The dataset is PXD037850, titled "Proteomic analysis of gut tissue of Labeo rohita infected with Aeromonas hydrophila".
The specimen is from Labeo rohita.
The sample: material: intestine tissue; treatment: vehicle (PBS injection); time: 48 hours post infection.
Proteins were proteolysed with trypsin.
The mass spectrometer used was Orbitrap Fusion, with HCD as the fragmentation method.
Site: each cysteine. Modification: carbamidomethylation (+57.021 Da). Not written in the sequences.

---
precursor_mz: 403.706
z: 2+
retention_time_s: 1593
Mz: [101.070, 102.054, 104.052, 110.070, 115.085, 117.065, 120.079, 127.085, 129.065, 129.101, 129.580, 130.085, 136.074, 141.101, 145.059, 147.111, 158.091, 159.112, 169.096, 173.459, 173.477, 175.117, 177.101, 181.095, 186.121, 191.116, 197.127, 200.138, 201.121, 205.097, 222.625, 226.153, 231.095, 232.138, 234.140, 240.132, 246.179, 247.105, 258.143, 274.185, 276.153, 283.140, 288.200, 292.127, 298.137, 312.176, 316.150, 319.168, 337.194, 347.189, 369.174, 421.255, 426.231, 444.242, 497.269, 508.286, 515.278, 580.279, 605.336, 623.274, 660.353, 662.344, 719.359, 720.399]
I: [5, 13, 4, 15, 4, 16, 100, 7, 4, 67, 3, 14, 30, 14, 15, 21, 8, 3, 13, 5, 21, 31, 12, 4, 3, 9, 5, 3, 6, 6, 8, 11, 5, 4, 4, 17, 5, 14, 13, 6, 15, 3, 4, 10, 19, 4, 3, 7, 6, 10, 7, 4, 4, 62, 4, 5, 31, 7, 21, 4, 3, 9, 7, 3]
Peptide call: SGFAPAEK
Confidence: very high
Modified residues: none | Monoisotopic mass: 805.3970 Da | Explained intensity: 62% | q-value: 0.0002
Peak annotations:
102.054,imm E
117.065,a2+
120.079,imm F
129.101,y1-H2O+
130.085,y1-NH3+
141.101,internal AP-CO
145.059,b2+
147.111,y1+
169.096,internal AP
177.101,internal GF-CO
205.097,internal GF
222.625,y4++
240.132,internal APA
258.143,y5++
276.153,y2+
292.127,b3+
298.137,internal PAE
347.189,y3+
369.174,internal APAE
426.231,y4-H2O+
444.242,y4+
497.269,y5-H2O+
515.278,y5+
662.344,y6+